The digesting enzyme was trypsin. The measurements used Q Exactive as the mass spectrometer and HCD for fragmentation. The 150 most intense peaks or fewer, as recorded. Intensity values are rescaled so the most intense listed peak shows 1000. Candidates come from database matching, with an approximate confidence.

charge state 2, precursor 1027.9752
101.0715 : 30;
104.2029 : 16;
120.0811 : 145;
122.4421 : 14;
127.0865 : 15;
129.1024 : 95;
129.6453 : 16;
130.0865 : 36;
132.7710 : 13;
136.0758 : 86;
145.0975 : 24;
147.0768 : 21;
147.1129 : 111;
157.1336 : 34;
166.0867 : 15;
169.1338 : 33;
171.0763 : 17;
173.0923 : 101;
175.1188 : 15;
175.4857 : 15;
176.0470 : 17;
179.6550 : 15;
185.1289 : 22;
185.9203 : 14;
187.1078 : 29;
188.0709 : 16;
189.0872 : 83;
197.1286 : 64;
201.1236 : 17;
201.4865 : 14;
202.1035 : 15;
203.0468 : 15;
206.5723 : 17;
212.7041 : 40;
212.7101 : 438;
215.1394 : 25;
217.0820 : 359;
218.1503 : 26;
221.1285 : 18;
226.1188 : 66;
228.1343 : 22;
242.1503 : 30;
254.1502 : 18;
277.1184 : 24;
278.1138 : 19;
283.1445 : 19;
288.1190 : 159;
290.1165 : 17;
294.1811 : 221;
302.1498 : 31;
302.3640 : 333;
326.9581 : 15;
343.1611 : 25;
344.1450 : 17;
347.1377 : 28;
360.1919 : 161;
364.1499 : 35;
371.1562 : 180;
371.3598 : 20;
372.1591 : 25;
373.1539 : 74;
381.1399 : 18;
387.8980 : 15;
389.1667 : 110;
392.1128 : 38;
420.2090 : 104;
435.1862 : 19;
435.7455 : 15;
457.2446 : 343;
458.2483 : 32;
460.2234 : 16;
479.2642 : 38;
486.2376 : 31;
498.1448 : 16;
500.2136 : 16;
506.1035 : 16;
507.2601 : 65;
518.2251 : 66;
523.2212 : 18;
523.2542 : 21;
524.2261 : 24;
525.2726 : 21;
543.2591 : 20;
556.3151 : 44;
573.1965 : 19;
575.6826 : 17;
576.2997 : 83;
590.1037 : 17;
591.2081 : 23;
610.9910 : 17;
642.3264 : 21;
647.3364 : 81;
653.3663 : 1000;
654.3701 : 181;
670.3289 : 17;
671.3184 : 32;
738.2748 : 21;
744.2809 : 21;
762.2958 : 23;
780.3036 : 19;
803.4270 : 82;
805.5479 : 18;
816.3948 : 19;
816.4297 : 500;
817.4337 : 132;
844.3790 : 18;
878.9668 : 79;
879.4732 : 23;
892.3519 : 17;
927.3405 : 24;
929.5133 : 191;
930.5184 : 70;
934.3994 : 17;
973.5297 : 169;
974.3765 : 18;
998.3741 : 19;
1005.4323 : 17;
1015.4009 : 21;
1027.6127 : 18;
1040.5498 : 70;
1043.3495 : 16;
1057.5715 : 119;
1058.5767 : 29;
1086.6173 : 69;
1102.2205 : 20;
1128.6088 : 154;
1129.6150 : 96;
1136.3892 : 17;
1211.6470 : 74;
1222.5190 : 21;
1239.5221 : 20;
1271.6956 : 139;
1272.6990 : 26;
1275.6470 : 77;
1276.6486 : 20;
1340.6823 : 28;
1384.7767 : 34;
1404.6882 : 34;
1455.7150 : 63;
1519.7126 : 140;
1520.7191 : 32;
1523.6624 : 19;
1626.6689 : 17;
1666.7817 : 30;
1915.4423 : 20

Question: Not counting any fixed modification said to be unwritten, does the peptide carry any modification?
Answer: Yes, as follows: oxidation on M8.

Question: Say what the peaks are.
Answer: y1 147.1129 | y2 294.1811 | y3 457.2446 | y4 556.3151 | y5 653.3663 | y6 816.4297 | y7 929.5133 | y8 1057.5715 | y9 1128.6088 | y10 1275.6470 | y11 1404.6882 | y12 1519.7126 | y13 1666.7817 | b2 217.0820 | b3 288.1190 | b4 389.1667 | b7 780.3036 | b8 927.3405 | b9 998.3741 | b11 1239.5221 | y1-H2O 129.1024 | y1-NH3 130.0865 | y8-NH3 1040.5498 | y10-CH4SO 1211.6470 | y11-CH4SO 1340.6823 | y12-CH4SO 1455.7150 | b4-H2O 371.1562 | b5-H2O 518.2251 | b7-H2O 762.2958 | a2 189.0872 | int(AT-CO) 145.0975 | int(PV-CO) 169.1338 | int(AT) 173.0923 | int(PV) 197.1286 | int(QI) 242.1503 | int(M[Oxidation]AQ) 347.1377 | int(YPV) 360.1919 | int(TFD) 364.1499 | int(DEM[Oxidation]) 392.1128 | int(ATFD) 435.1862 | int(M[Oxidation]AQI) 460.2234 | int(PVYF) 507.2601 | int(YPVY) 523.2542 | imm(Q) 101.0715 | imm(F) 120.0811 | imm(Y) 136.0758 | b4-H2O iso1 372.1591 | y3 iso1 458.2483 | y5 iso1 654.3701 | y6 iso1 817.4337 | y7 iso1 930.5184 | y8 iso1 1058.5767 | y9 iso1 1129.6150 | y10 iso1 1276.6486 | y12 iso1 1520.7191

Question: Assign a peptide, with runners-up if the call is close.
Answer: SEATFDEM[Oxidation]AQIYPVYFK (0.99)

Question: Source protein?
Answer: Vitamin B12-dependent ribonucleotide reductase (C3928_08915, A0A2S6EYE6), residues 237 to 253 (not unique: other genes encoding it, 3).

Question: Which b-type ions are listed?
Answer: b2, b3, b4, b7, b8, b9 and b11.